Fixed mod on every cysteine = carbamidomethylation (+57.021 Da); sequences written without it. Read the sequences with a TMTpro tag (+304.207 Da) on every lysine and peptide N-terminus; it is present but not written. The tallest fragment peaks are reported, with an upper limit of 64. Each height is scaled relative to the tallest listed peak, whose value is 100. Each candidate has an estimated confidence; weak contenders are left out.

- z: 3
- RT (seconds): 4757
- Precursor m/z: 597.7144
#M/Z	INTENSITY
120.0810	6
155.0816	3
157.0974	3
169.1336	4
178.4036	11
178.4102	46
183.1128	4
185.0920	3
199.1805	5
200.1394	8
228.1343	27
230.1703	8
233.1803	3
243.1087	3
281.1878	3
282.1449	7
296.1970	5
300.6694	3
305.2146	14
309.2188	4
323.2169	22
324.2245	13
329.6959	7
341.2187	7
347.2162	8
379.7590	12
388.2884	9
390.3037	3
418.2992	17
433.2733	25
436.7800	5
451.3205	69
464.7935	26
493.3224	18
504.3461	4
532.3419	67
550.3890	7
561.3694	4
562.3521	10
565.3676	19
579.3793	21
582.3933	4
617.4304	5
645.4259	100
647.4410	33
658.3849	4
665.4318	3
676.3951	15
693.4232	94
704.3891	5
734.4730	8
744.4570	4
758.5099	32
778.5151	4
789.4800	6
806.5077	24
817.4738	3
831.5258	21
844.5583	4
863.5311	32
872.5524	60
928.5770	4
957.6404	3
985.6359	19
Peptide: QVIINLINQK
Confidence: 0.99
Elemental formula: C69[13C]14H145N17[15N]4O21
Monoisotopic mass: 1790.1275 Da
Precursor error: -3.4 ppm
Share of listed intensity explained: 61%
Bonds covered: 9 of 9
Protein match: Phosphatidylinositol-3-phosphatase SAC1 (SACM1L, Q9NTJ5)
Organism: Homo sapiens
Neutral mass: 1790.121 Da
Fragment matches:
ion	m/z
int(IN-CO)	200.1394
int(IN)	228.1343
int(NQ)	243.1087
tag ion	305.2146
int(IIN)	341.2187
y3++	347.2162
b1	433.2733
y1	451.3205
a2	504.3461
b2	532.3419
y2-H2O	561.3694
y2-NH3	562.3521
y2	579.3793
a3	617.4304
b3	645.4259
y3-NH3	676.3951
y3	693.4232
b4	758.5099
y4-NH3	789.4800
y4	806.5077
a5	844.5583
b5	872.5524
a6	957.6404
b6	985.6359
Probable second peptide in the scan: LFQLGPPSPVK, charge 3, m/z 597.71; its peaks: y2 550.3890, b2 565.3676, y3 647.4410, y4 734.4730, y5 831.5258, b5 863.5311, y6 928.5770

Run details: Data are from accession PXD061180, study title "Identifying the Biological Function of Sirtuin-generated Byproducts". Sampled organism(s): Homo sapiens. Experimental condition: strain: HCT116; material: cell lysate; extract: soluble fraction after 48-58 °C heat gradient; multiplexed treatments: water control, O-acetyl-ADP-ribose, ADP-ribose, nicotinamide, NAD, AMP (1 mM each). Digested with trypsin. Fragmentation by HCD; spectra measured on Orbitrap Fusion Lumos.